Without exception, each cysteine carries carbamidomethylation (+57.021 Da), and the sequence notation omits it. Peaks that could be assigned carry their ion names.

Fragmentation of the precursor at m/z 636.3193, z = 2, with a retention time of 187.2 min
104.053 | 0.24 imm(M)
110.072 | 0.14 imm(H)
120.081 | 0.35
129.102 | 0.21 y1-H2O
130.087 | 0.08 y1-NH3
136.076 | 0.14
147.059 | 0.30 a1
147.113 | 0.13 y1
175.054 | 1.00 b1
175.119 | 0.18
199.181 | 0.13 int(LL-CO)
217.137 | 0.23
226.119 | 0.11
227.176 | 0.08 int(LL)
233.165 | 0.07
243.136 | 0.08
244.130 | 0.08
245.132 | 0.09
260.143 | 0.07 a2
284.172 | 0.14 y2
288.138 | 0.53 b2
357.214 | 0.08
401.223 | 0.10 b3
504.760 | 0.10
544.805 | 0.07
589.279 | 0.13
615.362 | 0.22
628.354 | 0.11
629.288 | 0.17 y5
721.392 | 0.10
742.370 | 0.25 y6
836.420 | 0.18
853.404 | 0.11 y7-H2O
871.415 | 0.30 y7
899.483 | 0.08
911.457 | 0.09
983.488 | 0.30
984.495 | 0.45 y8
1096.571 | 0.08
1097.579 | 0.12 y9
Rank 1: [Carbamyl]-MLLELSEEHK (99%)
Mods: carbamylation on the N-terminus | Error: +1.0 ppm | Matched intensity: 61% | Protein: COMM domain-containing protein 2 (COMMD2, Q86X83) | Location: 1-10 | Order not shown by the fragments: S6-E8

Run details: The biological material was derived from Homo sapiens. The sample: material: cell line; strain: SNU119. The digest was prepared with trypsin. Ion dissociation was performed by HCD.